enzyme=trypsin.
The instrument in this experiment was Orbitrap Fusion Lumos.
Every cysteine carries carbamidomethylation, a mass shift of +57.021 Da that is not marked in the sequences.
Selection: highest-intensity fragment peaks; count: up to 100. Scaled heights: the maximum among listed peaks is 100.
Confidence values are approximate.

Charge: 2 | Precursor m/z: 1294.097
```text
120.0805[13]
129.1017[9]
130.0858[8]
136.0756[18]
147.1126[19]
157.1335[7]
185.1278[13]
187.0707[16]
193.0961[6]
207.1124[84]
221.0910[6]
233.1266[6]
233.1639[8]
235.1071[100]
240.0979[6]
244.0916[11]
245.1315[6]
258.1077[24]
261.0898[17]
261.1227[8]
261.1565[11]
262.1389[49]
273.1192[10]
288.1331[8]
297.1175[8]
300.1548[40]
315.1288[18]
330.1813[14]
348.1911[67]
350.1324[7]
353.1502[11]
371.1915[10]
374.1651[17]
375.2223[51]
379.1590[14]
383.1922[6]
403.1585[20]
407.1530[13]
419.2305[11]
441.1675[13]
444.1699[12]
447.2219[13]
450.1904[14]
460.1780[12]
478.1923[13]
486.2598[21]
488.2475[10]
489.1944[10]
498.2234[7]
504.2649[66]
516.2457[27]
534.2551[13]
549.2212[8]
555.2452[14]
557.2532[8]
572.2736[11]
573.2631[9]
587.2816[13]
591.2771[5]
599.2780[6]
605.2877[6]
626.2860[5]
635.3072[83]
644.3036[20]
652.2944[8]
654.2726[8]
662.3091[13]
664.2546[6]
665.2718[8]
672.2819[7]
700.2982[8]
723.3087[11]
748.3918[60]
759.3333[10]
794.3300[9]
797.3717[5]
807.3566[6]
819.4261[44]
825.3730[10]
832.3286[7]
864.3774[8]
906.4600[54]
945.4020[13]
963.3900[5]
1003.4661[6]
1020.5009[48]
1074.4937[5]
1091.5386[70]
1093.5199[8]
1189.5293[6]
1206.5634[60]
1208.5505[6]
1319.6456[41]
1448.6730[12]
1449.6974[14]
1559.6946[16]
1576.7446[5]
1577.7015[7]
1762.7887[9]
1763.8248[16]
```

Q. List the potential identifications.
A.
#1 SFLADAGYGEQELDANSALMELDK (prob. 0.99)

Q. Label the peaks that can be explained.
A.
- y1, 147.1126
- y2, 262.1389
- y3, 375.2223
- y4, 504.2649
- y5, 635.3072
- y6, 748.3918
- y7, 819.4261
- y8, 906.4600
- y9, 1020.5009
- y10, 1091.5386
- y11, 1206.5634
- y12, 1319.6456
- y14, 1576.7446
- b2, 235.1071
- b3, 348.1911
- b4, 419.2305
- b5, 534.2551
- b6, 605.2877
- b7, 662.3091
- b8, 825.3730
- y1-H2O, 129.1017
- y1-NH3, 130.0858
- y4-H2O, 486.2598
- y9-NH3, 1003.4661
- y11-NH3, 1189.5293
- b3-H2O, 330.1813
- b5-H2O, 516.2457
- b6-H2O, 587.2816
- b7-H2O, 644.3036
- b8-H2O, 807.3566
- b9-H2O, 864.3774
- a2, 207.1124
- int. LA-CO, 157.1335
- int. LA, 185.1278
- int. AD, 187.0707
- int. GY-CO, 193.0961
- int. GY, 221.0910
- int. FL-CO, 233.1639
- int. EQ-H2O, 240.0979
- int. DAG, 244.0916
- int. LM, 245.1315
- int. EQ, 258.1077
- int. ME, 261.0898
- int. FL, 261.1565
- int. ANS, 273.1192
- int. GEQ-H2O, 297.1175
- int. LAD, 300.1548
- int. GEQ, 315.1288
- int. YGE, 350.1324
- int. QEL, 371.1915
- int. DAGY, 407.1530
- int. GEQE, 444.1699
- int. FLAD, 447.2219
- int. YGEQ, 478.1923
- Imm-F, 120.0805
- Imm-Y, 136.0756

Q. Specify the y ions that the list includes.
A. y1, y2, y3, y4, y5, y6, y7, y8, y9, y10, y11, y12 and y14.

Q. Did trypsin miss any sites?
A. No, none.

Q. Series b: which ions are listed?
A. b2, b3, b4, b5, b6, b7 and b8.

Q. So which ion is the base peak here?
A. m/z 235.1071 represents b2, namely the first 2 residues (SF), charge 1+.